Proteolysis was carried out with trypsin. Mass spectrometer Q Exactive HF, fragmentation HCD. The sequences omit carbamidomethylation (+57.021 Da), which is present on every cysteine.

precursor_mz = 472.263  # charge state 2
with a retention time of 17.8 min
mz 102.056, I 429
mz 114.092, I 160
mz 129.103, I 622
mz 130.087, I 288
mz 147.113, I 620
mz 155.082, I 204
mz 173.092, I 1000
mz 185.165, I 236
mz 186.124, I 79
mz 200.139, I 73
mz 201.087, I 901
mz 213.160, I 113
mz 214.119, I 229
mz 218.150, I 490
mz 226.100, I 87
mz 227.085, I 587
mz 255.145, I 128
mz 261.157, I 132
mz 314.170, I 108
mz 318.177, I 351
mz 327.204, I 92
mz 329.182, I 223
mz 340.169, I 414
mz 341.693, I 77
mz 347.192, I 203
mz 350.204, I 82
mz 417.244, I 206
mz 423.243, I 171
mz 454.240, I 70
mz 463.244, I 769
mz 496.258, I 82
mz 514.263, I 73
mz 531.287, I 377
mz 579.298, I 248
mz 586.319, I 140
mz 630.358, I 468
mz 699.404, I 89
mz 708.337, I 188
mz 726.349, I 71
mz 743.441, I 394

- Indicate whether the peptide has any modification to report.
  Negative.

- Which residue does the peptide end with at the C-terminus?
  That is lysine (K).

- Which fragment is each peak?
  {"147.113": "y1", "261.157": "y2", "318.177": "y3", "417.244": "y4", "531.287": "y5", "630.358": "y6", "743.441": "y7", "201.087": "b2", "314.170": "b3", "129.103": "y1-18", "130.087": "y1-17", "514.263": "y5-17", "173.092": "a2", "185.165": "internal IV-28", "186.124": "internal VN-28", "213.160": "internal IV", "214.119": "internal VN", "327.204": "internal IVN", "102.056": "imm. E"}

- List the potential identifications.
  AEIVNVGNK (0.99)

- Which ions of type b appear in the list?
  b2 and b3.

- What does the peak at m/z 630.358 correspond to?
  m/z 630.358 corresponds to y6, i.e. the last 6 residues (VNVGNK), charge 1+.

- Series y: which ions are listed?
  y1, y2, y3, y4, y5, y6 and y7.

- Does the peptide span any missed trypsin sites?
  Count: 0.